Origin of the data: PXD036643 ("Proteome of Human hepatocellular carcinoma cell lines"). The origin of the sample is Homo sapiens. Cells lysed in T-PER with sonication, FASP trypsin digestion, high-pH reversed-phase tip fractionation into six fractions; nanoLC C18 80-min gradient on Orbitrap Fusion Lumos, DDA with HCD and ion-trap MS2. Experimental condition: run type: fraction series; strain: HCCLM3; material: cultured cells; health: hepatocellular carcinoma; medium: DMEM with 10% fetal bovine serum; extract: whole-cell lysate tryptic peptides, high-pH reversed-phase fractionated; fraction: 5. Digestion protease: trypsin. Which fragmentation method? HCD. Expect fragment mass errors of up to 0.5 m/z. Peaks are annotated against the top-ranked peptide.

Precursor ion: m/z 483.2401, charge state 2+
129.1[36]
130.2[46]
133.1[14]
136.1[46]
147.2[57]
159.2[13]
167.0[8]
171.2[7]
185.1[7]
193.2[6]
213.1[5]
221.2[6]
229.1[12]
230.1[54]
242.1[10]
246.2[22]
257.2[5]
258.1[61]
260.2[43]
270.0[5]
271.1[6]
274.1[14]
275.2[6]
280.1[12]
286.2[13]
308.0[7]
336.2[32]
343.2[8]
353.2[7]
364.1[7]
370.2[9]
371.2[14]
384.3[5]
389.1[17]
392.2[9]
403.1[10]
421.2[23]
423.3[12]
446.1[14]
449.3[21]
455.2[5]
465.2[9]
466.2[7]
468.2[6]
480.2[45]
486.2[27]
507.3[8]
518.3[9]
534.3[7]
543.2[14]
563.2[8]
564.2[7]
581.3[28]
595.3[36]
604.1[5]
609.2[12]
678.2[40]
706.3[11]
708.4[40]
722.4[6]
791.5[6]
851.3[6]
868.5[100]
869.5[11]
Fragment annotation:
147.2,y1 +K
260.2,y2 +L
423.3,y3 +Y
480.2,y4 +G
595.3,y5 +D
708.4,y6 +L
868.5,y7 +C[+57.0215]
258.1,b2 +PC[+57.0215]
371.2,b3 +L
486.2,b4 +D
543.2,b5 +G
706.3,b6 +Y
129.1,y1-H2O
242.1,y2-H2O
851.3,y7-NH3
353.2,b3-H2O
468.2,b4-H2O
230.1,a2
343.2,a3
136.1,imm(Y)
869.5,y7 iso1
Call: PC[+57.0215]LDGYLK (almost certain, 99%)
Modifications: carbamidomethylation on C2
Chemical formula: C43H68N10O13S
Theoretical neutral mass: 964.4688 Da
Mass error: -3.3 ppm
Intensity explained: 55%
Protein match: DNA-dependent protein kinase catalytic subunit (PRKDC, P78527)
Location: 794-801
Protein's organism: Homo sapiens
Precursor neutral mass: 964.466 Da
Termini: one end was not made by the enzyme
Residues the ladder does not order: none